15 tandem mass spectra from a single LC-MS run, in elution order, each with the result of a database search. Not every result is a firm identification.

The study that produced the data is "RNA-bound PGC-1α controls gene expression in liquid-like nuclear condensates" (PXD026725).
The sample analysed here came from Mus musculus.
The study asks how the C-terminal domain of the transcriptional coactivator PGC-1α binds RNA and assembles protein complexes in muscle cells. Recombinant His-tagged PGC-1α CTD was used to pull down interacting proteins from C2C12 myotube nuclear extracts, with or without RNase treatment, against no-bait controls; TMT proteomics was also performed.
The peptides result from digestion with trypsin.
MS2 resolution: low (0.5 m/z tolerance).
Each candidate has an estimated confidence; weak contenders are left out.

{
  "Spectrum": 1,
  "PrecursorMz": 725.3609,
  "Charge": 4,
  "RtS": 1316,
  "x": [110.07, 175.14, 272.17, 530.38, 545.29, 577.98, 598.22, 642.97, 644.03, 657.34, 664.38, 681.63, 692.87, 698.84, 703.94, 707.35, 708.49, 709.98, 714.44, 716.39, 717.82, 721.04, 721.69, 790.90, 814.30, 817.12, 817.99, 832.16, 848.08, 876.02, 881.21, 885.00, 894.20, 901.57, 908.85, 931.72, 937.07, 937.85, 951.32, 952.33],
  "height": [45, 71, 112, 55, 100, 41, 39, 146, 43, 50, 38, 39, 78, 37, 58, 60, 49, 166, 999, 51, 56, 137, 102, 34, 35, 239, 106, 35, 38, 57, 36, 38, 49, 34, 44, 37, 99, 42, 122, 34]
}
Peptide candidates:
1. MP[+15.9949]GGPKPGGGPGMGAPGGHPKPPHRGGGEPR isolated at M+1 - 0.20
2. MPGGPKPGGGP[+15.9949]GMGAPGGHPKPPHRGGGEPR isolated at M+1 - 0.20
3. MPGGPKP[+15.9949]GGGPGMGAPGGHPKPPHRGGGEPR isolated at M+1 - 0.20
4. M[+15.9949]PGGPKPGGGPGMGAPGGHPKPPHRGGGEPR isolated at M+1 - 0.15
5. something else - 0.25
The doubt is over which residue is modified.
Measured neutral mass: 2897.414 Da (M+1 peak)
Peak labels for the leading candidate:
175.14 y1
272.17 y2
530.38 y10++
642.97 y12++
817.12 y16++
545.29 y16+++
881.21 y18++
664.38 b7-NH3
110.07 immonium H

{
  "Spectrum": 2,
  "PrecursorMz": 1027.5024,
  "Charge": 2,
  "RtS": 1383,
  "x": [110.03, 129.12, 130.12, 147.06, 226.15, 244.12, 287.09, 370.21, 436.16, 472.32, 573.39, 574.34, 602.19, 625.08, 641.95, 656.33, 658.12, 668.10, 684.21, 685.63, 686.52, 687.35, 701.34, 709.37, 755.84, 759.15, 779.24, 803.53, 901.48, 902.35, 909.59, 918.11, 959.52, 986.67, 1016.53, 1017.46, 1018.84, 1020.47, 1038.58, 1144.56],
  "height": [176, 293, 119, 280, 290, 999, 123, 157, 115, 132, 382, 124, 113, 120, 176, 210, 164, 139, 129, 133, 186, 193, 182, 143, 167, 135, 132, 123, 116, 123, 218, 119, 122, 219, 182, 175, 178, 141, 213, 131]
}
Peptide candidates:
1. LSDDGNVAHKNSELGQGSPK isolated at M+1 - 0.90
Molecular formula: C84H137N27O33; Explained intensity: 55%; Backbone bonds with an ion: 9 of 19; Measured neutral mass: 2052.990 Da (M+1 peak)
Peak labels:
147.06 y1
244.12 y2
573.39 y6
686.52 y7
902.35 y9
1016.53 y10
1144.56 y11
602.19 b6
701.34 b7
909.59 b9
129.12 y1-H2O
226.15 y2-H2O
370.21 y4-H2O
684.21 b7-NH3
1020.47 b10-NH3
1018.84 precursor-NH3++
110.03 immonium H

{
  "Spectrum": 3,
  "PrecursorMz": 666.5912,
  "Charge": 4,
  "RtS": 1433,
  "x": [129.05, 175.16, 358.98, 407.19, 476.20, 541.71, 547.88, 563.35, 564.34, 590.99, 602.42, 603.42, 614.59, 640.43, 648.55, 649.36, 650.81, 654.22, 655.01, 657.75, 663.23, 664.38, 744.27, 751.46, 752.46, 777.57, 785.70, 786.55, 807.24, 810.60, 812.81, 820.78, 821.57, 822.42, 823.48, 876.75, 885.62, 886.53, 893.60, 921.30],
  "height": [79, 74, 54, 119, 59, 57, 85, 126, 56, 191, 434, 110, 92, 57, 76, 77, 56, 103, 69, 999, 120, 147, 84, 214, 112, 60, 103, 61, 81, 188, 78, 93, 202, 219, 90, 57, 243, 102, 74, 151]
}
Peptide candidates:
1. KPSGGSSKGTSRPGTPSAEAASTSSTLR isolated at M+1 - 0.90
Molecular formula: C107H184N36O43; Explained intensity: 38%; Backbone bonds with an ion: 9 of 27; Measured neutral mass: 2662.336 Da (M+1 peak)
Peak labels:
175.16 y1
476.20 y4
563.35 y5
664.38 y6
751.46 y7
822.42 y8
893.60 y9
785.70 b17++
820.78 b18++
885.62 b19++
921.30 b20++
590.99 y12++ or b19+++
614.59 b13++ or b20+++
564.34 y5 iso1
752.46 y7 iso1
823.48 y8 iso1

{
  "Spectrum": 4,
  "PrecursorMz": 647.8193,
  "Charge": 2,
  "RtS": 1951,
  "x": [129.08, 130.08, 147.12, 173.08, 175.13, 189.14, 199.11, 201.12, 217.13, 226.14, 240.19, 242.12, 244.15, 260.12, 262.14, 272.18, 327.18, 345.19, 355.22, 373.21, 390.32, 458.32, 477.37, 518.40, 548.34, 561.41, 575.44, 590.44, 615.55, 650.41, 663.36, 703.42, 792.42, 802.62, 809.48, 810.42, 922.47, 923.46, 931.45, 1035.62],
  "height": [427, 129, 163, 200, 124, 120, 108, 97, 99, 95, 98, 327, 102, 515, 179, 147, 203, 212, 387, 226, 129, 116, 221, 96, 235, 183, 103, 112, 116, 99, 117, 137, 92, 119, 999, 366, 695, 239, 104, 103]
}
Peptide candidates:
1. N[+0.9840]GSLIC[+57.0215]TASKDK - 0.98
Molecular formula: C52H91N15O21S; Precursor mass error: +0.4 ppm; Explained intensity: 74%; Backbone bonds with an ion: 10 of 11; Measured neutral mass: 1293.624 Da
Peak labels:
147.12 y1
262.14 y2
390.32 y3
477.37 y4
548.34 y5
809.48 y7
922.47 y8
1035.62 y9
518.40 y9++
590.44 y11++
173.08 b2
260.12 b3
373.21 b4
129.08 y1-H2O
244.15 y2-H2O
792.42 y7-NH3
242.12 b3-H2O
355.22 b4-H2O
345.19 a4
458.32 a5
810.42 y7 iso1
923.46 y8 iso1

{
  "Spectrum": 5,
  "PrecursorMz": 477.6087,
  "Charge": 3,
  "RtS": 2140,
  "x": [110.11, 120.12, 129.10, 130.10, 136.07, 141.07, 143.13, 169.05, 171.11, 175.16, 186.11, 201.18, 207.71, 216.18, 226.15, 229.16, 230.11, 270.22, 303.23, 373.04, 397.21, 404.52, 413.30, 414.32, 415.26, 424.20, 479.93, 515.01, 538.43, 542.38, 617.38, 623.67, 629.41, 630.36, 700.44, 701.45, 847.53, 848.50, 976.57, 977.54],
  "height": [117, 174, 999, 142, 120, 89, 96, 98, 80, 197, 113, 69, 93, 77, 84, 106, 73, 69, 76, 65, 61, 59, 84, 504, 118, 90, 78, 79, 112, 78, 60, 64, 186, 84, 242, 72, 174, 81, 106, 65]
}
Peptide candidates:
1. GKGIVEFASKPAAR - 0.99
Molecular formula: C64H107N19O18; Precursor mass error: +0.1 ppm; Explained intensity: 55%; Backbone bonds with an ion: 9 of 13; Measured neutral mass: 1429.804 Da
Peak labels:
175.16 y1
414.32 y4
207.71 y4++
542.38 y5
629.41 y6
700.44 y7
847.53 y8
424.20 y8++
976.57 y9
538.43 y10++
623.67 y12++
186.11 b2
229.16 y2-NH3
479.93 y9-H2O++
169.05 b2-NH3
226.15 b3-NH3
120.12 immonium F
415.26 y4 iso1
630.36 y6 iso1
701.45 y7 iso1
848.50 y8 iso1
977.54 y9 iso1

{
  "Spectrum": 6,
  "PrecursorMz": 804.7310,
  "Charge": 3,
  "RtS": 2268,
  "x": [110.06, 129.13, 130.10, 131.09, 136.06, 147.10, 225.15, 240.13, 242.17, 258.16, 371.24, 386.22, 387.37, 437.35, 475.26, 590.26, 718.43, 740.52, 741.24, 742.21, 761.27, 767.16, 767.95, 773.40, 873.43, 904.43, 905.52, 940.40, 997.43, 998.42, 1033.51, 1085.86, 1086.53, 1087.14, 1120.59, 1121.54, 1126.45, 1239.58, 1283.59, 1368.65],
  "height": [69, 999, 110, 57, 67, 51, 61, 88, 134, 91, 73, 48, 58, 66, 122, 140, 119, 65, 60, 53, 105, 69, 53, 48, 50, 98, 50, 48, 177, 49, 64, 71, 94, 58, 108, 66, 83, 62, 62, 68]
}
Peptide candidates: unknown
Measured neutral mass: 2411.171 Da

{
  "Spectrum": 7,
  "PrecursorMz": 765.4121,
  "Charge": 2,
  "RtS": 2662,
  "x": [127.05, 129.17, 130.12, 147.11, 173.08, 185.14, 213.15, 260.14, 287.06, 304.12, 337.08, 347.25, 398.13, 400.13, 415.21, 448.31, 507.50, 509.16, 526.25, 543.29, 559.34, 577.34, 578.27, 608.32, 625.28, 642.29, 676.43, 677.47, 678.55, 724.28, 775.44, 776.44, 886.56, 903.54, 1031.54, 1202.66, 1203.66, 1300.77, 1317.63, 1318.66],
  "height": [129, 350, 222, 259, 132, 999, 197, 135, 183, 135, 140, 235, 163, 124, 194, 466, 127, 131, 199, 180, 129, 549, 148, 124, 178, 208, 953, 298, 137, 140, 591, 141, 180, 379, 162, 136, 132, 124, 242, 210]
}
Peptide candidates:
1. VLN[+0.9840]GNQQVVETSLK - 0.85
2. VLNGN[+0.9840]QQVVETSLK - 0.15
The doubt is over which residue is modified.
Molecular formula: C65H112N18O24; Precursor mass error: -0.0 ppm; Explained intensity: 70%; Backbone bonds with an ion: 11 of 13; Measured neutral mass: 1528.810 Da
Peak labels for the leading candidate:
147.11 y1
260.14 y2
347.25 y3
448.31 y4
577.34 y5
676.43 y6
775.44 y7
903.54 y8
1031.54 y9
1202.66 y11
1317.63 y12
213.15 b2
129.17 y1-H2O
559.34 y5-H2O
886.56 y8-NH3
507.50 y9-H2O++
185.14 a2
578.27 y5 iso1
677.47 y6 iso1
776.44 y7 iso1
1318.66 y12 iso1

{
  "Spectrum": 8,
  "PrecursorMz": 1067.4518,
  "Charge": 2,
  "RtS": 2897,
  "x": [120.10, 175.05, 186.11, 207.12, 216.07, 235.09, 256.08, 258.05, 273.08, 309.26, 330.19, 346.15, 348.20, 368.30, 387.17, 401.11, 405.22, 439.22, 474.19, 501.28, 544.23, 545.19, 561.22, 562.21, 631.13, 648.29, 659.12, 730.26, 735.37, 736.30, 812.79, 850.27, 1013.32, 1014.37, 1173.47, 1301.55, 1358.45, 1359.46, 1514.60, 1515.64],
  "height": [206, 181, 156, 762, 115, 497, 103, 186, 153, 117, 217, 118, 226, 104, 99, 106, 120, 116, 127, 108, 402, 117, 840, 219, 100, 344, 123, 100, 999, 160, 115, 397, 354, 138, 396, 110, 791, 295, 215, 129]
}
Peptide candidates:
1. SFLGSQGVGQC[+57.0215]YDSSPC[+57.0215]ER - 0.99
Molecular formula: C87H132N26O33S2; Precursor mass error: -0.0 ppm; Explained intensity: 84%; Backbone bonds with an ion: 13 of 18; Measured neutral mass: 2132.889 Da
Peak labels:
175.05 y1
561.22 y4
648.29 y5
735.37 y6
850.27 y7
1013.32 y8
1173.47 y9
1301.55 y10
1358.45 y11
1514.60 y13
235.09 b2
348.20 b3
405.22 b4
544.23 y4-NH3
631.13 y5-NH3
812.79 y14-H2O++
330.19 b3-H2O
387.17 b4-H2O
474.19 b5-H2O
207.12 a2
120.10 immonium F
545.19 y4-NH3 iso1
562.21 y4 iso1
736.30 y6 iso1
1014.37 y8 iso1
1359.46 y11 iso1
1515.64 y13 iso1

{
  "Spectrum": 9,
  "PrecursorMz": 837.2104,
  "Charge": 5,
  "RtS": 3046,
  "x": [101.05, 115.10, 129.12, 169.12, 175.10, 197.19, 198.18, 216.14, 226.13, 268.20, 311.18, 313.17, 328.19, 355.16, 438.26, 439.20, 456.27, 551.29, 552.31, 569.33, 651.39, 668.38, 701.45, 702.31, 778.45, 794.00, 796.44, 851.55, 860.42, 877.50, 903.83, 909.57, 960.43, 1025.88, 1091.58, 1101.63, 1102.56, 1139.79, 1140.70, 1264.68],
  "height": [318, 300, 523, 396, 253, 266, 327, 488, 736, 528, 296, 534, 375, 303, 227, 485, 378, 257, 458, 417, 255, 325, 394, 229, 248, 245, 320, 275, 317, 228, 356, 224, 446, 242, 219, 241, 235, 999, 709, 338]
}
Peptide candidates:
1. QAQQIVQPQSPVAVSQSKPGC[+57.0215]FDN[+0.9840]GKHYQINQQWER - 0.85
2. something else - 0.15
Molecular formula: C181H277N55O58S; Precursor mass error: +0.5 ppm; Explained intensity: 58%; Backbone bonds with an ion: 16 of 35; Measured neutral mass: 4181.016 Da
Peak labels:
175.10 y1
860.42 y6
1101.63 y8
1264.68 y9
701.45 y10++
794.00 y12++
851.55 y13++
1139.79 y18++
903.83 y22+++
960.43 y24+++
1025.88 y26+++
328.19 b3
456.27 b4
569.33 b5
668.38 b6
796.44 b7
311.18 b3-NH3
438.26 b4-H2O
439.20 b4-NH3
552.31 b5-NH3
651.39 b6-NH3
778.45 b7-H2O
101.05 a1
551.29 b5-H2O or y8++

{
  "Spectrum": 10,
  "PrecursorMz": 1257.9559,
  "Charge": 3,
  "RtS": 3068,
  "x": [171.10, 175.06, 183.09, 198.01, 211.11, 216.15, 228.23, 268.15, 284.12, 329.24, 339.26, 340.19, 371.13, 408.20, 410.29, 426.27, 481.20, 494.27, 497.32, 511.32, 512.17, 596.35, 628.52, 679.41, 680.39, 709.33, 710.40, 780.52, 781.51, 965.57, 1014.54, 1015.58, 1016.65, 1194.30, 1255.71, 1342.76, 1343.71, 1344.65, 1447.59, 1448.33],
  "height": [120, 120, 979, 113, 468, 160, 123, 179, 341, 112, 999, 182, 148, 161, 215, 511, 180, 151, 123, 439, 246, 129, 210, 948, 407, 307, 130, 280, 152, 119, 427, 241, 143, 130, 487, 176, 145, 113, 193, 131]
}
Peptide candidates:
1. AVPIQSPADPEASGTTELSHEQALSPGSPHTPAPPAAR - 0.90
Molecular formula: C162H255N47O57; Precursor mass error: -1.1 ppm; Explained intensity: 45%; Backbone bonds with an ion: 11 of 37; Measured neutral mass: 3770.846 Da
Peak labels:
175.06 y1
511.32 y5
679.41 y7
780.52 y8
1014.54 y10
1255.71 y13
628.52 y13++
1342.76 y14
1447.59 y29++
171.10 b2
268.15 b3
596.35 b6
228.23 y2-H2O
494.27 y5-NH3
680.39 y7 iso1
781.51 y8 iso1
1015.58 y10 iso1
1343.71 y14 iso1

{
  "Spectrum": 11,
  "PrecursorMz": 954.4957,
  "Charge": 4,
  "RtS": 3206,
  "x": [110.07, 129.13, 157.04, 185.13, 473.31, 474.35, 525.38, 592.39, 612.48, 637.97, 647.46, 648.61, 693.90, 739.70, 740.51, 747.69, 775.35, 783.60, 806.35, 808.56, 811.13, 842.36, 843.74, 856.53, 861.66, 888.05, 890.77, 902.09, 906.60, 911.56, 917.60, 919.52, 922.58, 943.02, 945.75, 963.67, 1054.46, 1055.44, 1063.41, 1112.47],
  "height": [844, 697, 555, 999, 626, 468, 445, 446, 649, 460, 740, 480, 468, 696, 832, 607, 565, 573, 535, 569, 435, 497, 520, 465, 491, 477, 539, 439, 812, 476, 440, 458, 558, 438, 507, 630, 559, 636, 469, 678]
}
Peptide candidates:
1. LALEQQQWLHAHHPLHSVPLPAQEDYYSHLKK isolated at M+1 - 0.90
Molecular formula: C176H261N49O47; Explained intensity: 31%; Backbone bonds with an ion: 6 of 31; Measured neutral mass: 3813.954 Da (M+1 peak)
Peak labels:
525.38 y4
612.48 y5
775.35 y6
185.13 b2
647.46 b16+++
1112.47 b19++
129.13 y1-H2O
157.04 a2
902.09 b15++ or y23+++
1063.41 y18++ or b18++
110.07 immonium H

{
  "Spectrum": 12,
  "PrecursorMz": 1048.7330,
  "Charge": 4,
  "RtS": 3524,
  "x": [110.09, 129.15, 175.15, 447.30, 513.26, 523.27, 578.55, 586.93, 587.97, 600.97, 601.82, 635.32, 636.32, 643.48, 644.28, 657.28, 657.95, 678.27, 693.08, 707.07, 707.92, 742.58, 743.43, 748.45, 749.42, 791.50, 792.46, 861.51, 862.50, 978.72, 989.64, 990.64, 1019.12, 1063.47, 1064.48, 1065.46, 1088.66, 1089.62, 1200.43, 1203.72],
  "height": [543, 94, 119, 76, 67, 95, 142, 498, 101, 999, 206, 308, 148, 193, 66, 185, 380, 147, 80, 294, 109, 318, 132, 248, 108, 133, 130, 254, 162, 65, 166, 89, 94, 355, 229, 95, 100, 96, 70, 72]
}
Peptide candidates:
1. C[+39.9949]GSGPVHISGQHLVAVEEDAESEDEDEEDVKLLGMSGKR - 0.35
2. something else - 0.65
Measured neutral mass: 4190.903 Da
Peak labels:
175.15 y1
447.30 y4
635.32 y6
748.45 y7
861.51 y8
989.64 y9
1088.66 y10
1203.72 y11
1019.12 y18++
678.27 b7
1063.47 b11
1200.43 b12
600.97 b12++
657.28 b13++
707.07 b14++
742.58 b15++
978.72 b19++
513.26 a6
523.27 b6-H2O or b11-H2O++
791.50 b8 or b23+++
110.09 immonium H
636.32 y6 iso1
749.42 y7 iso1
862.50 y8 iso1
990.64 y9 iso1
1064.48 b11 iso1

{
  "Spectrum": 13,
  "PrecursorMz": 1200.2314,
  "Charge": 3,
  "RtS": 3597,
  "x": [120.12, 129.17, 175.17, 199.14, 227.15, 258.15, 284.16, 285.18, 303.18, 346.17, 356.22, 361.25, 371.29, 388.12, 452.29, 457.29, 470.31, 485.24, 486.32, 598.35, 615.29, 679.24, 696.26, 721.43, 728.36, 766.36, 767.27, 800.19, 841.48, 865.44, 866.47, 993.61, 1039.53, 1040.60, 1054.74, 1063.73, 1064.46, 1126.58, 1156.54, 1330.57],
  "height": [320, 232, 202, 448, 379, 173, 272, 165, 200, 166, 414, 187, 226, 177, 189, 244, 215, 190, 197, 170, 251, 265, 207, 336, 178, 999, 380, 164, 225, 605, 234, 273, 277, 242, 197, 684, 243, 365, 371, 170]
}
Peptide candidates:
1. LLGADSANVFNIQEPEETAANQEYKVSSC[+57.0215]EQR isolated at M+1 - 0.90
Molecular formula: C151H237N43O57S; Explained intensity: 58%; Backbone bonds with an ion: 13 of 31; Measured neutral mass: 3597.672 Da (M+1 peak)
Peak labels:
175.17 y1
303.18 y2
679.24 y5
766.36 y6
865.44 y7
993.61 y8
1156.54 y9
800.19 y13++
1063.73 y18++
227.15 b2
284.16 b3
470.31 b5
841.48 b9
1054.74 y18-H2O++
452.29 b5-H2O
199.14 a2
120.12 immonium F
767.27 y6 iso1
866.47 y7 iso1

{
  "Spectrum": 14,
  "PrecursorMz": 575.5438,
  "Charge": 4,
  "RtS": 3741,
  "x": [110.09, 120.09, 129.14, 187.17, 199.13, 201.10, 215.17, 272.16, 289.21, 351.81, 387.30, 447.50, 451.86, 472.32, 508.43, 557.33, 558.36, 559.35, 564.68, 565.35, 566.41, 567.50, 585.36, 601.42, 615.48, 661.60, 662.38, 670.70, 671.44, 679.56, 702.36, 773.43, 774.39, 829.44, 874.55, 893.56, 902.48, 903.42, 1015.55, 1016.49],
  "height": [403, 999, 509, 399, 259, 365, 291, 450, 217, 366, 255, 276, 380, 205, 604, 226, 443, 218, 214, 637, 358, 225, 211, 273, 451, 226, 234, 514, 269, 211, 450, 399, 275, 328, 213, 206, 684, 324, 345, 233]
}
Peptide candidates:
1. VEKDLN[+0.9840]ELQTLIEAHFENR - 0.90
Molecular formula: C100H159N27O35; Precursor mass error: -1.3 ppm; Explained intensity: 63%; Backbone bonds with an ion: 12 of 18; Measured neutral mass: 2298.146 Da
Peak labels:
289.21 y2
565.35 y4
702.36 y5
351.81 y5++
773.43 y6
387.30 y6++
902.48 y7
451.86 y7++
1015.55 y8
508.43 y8++
564.68 y9++
615.48 y10++
679.56 y11++
472.32 b4
585.36 b5
829.44 b7
272.16 y2-NH3
201.10 a2
557.33 a5
110.09 immonium H
120.09 immonium F
903.42 y7 iso1
1016.49 y8 iso1

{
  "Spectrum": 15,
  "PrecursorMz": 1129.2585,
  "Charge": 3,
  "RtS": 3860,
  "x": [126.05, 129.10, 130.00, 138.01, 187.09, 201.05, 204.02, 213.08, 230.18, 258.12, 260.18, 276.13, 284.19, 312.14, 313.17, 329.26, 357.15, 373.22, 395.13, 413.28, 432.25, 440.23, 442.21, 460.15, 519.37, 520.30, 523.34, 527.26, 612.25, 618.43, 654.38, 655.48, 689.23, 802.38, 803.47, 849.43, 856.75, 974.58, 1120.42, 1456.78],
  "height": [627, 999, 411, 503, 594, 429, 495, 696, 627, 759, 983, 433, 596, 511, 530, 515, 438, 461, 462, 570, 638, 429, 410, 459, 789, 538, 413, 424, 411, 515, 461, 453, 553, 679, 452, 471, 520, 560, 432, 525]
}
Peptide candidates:
1. MSGIDATTALSVGAPDVTLKGPSLQGDLAVSGDIK isolated at M+1 - 0.90
Molecular formula: C145H246N38O52S; Explained intensity: 38%; Backbone bonds with an ion: 10 of 34; Measured neutral mass: 3384.754 Da (M+1 peak)
Peak labels:
260.18 y2
432.25 y4
519.37 y5
618.43 y6
689.23 y7
802.38 y8
974.58 y10
1456.78 y15
849.43 y17++
276.13 b3
129.10 y1-H2O
258.12 b3-H2O
803.47 y8 iso1